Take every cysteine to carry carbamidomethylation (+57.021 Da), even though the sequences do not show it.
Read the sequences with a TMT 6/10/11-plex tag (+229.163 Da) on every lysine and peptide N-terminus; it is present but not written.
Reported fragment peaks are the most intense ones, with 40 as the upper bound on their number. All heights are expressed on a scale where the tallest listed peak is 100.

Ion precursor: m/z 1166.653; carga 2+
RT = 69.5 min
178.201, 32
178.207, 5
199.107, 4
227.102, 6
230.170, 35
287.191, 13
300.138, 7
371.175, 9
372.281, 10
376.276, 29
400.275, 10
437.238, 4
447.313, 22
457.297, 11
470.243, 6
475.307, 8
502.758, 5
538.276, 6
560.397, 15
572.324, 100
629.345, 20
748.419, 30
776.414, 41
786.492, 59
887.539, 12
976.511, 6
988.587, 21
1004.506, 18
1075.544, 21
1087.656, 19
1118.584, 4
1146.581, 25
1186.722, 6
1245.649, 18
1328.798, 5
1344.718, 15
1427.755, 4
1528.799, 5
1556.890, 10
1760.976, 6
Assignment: GIGN[Deamidated]GFPMAAVVTTPEIAK, high
Modified residues: deamidation on N4 | Bond coverage: 16 of 18 | Source protein: Alanine--glyoxylate aminotransferase 2, mitochondrial (Agxt2, Q3UEG6) | Measured neutral mass: 2331.291 Da
Fragment matches: [(199.107, "int(TP)"), (227.102, "int(PE)"), (230.170, "tag ion"), (287.191, "b1"), (300.138, "int(PMA)"), (371.175, "int(PMAA)"), (372.281, "a2"), (376.276, "y1"), (400.275, "b2"), (447.313, "y2"), (457.297, "b3"), (470.243, "int(PMAAV)"), (560.397, "y3"), (572.324, "b4"), (629.345, "b5"), (748.419, "a6"), (776.414, "b6"), (786.492, "y5"), (887.539, "y6"), (976.511, "a8"), (988.587, "y7"), (1004.506, "b8"), (1075.544, "b9"), (1087.656, "y8"), (1118.584, "a10"), (1146.581, "b10"), (1186.722, "y9"), (1245.649, "b11"), (1328.798, "y11"), (1344.718, "b12"), (1427.755, "b13-H2O"), (1528.799, "b14-H2O"), (1556.890, "y13"), (1760.976, "y15")]

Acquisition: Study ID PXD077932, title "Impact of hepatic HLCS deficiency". The biological material was derived from Mus musculus. The peptides result from digestion with trypsin. Fragmentation by HCD; spectra measured on Orbitrap Fusion Lumos.